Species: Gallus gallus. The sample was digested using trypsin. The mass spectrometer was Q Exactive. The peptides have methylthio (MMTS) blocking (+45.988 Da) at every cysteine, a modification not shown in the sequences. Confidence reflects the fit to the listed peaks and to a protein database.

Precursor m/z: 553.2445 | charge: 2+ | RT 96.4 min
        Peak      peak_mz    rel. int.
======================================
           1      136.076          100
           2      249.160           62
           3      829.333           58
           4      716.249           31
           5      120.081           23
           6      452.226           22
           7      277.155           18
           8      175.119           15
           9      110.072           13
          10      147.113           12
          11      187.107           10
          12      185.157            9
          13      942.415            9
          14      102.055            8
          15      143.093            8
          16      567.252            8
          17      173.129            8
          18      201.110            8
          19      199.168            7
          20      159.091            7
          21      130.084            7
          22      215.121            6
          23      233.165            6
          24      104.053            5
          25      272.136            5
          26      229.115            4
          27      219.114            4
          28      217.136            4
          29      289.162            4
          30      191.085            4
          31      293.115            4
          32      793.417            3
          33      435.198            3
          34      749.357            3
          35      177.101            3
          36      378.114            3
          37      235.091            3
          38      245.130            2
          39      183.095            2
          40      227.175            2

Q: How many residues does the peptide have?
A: 8 residues.

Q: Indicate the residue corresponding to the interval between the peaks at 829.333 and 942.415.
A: The spacing comes out at 113.082. That corresponds to leucine or isoleucine (L/I), residue mass 113.084.

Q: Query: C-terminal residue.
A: It is arginine (R).

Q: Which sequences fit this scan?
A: YLLCDYNR
Chance of being right: 0.99

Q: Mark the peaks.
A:
y1 175.119
y2 289.162
y3 452.226
y4 567.252
y5 716.249
y6 829.333
y7 942.415
b2 277.155
y2-NH3 272.136
y3-NH3 435.198
a2 249.160
LL internal 227.175
LCD internal 378.114
imm(Y) 136.076

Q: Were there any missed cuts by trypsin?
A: Zero missed sites.